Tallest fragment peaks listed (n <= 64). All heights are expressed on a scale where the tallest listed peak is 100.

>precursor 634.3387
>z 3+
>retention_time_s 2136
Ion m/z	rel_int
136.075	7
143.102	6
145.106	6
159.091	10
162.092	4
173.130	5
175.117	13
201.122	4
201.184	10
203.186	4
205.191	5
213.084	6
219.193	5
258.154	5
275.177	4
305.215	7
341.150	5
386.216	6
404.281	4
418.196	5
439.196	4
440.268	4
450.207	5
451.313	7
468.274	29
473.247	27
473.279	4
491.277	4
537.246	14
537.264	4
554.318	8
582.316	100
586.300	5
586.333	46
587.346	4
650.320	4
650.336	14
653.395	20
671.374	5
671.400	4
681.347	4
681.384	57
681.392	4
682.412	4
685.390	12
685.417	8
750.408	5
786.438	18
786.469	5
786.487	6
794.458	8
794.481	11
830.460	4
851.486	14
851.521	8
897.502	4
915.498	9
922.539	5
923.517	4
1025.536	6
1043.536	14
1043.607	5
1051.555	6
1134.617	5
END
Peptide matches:
1. [iTRAQ8plex]-YNVLGAETVISQM[Oxidation]R 0.99
Mods: an iTRAQ 8-plex tag on the N-terminus and oxidation on M13
Share of listed intensity explained: 58%
Protein match: Uncharacterized protein (HNRNPUL2, A0ABI7YLJ9)
Residues: 482-495
Neutral mass: 1899.994 Da
Residues the ladder does not order: T8-V9, Q12-M13
Marked peaks:
* 136.075 = imm. Y
* 175.117 = y1
* 201.122 = internal-TV
* 258.154 = y2-64
* 386.216 = y3-64
* 450.207 = y3
* 468.274 = b1
* 473.247 = y4-64
* 537.246 = y4
* 554.318 = a2
* 582.316 = b2
* 650.336 = y5
* 653.395 = a3
* 681.384 = b3
* 786.438 = y7-64
* 794.481 = b4
* 851.486 = b5
* 922.539 = b6
* 1043.536 = y10-64
* 1051.555 = b7
* 1134.617 = b8-18

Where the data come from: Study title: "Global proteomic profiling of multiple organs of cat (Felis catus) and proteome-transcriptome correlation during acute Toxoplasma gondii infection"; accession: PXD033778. The sample is from Felis catus. Recorded for this sample: time: 7 days post-infection. Digestion of the proteins employed trypsin. Measured on TripleTOF 5600.